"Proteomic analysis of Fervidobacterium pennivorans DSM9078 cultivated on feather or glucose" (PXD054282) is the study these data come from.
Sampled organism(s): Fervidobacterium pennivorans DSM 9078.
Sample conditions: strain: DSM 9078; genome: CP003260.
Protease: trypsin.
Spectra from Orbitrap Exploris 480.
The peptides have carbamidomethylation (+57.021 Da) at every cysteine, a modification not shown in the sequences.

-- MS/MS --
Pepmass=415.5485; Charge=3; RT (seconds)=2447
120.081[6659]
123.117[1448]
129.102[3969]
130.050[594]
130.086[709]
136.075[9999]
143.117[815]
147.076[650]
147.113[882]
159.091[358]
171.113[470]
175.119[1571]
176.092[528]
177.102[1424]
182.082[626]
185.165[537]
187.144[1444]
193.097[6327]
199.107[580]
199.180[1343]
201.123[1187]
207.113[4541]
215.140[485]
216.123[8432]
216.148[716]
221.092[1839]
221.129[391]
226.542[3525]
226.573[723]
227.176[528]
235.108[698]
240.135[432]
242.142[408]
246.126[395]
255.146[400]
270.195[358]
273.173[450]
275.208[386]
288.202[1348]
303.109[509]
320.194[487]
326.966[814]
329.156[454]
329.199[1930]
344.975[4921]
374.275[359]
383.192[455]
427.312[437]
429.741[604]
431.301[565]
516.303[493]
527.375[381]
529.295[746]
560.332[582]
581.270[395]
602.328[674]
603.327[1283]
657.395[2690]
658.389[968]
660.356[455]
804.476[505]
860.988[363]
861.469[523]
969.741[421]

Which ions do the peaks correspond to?
147.11 (y1); 275.21 (y2); 374.28 (y3); 431.30 (y4); 560.33 (y5); 657.40 (y6); 329.20 (y6++); 804.48 (y7); 861.47 (y8); 221.09 (b2); 129.10 (y1-H2O); 130.09 (y1-NH3); 320.19 (y6-H2O++); 193.10 (a2); 383.19 (int(PEGV)); 120.08 (immonium F); 136.08 (immonium Y)

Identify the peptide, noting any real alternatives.
GYYGFPEGVKK - firm, 99%